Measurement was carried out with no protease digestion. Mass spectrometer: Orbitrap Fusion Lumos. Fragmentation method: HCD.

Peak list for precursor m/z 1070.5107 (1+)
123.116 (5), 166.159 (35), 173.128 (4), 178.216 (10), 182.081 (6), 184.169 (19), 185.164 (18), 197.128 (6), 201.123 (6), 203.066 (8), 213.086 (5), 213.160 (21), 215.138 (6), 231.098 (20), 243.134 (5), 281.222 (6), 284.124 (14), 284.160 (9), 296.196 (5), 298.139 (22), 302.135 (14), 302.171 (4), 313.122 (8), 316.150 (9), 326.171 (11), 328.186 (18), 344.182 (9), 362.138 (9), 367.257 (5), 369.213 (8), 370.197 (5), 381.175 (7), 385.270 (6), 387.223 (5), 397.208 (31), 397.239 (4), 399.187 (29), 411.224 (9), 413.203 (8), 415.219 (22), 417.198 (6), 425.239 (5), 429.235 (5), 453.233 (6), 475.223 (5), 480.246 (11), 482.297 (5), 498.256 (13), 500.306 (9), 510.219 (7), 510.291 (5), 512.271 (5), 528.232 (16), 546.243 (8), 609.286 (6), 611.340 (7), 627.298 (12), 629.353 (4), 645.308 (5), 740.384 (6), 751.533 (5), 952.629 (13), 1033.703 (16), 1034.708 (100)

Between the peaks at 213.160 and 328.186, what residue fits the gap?
Difference 115.026, in line with aspartate (D) (residue mass 115.027).

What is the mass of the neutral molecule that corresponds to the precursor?
Result 1069.503 Da; calc: (m/z − 1.00728) × 1.

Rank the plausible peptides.
- IVDSLTEMY [99%]

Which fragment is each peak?
182.081 [y1] | 313.122 [y2] | 213.160 [b2] | 328.186 [b3] | 415.219 [b4] | 629.353 [b6] | 397.208 [b4-H2O] | 510.291 [b5-H2O] | 611.340 [b6-H2O] | 740.384 [b7-H2O] | 185.164 [a2] | 387.223 [a4]

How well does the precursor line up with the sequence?
The m/z should be 1070.5074 in theory, so the error is +3.0 ppm.

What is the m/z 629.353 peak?
m/z 629.353, ion b6, the first 6 residues (IVDSLT), charge 1+.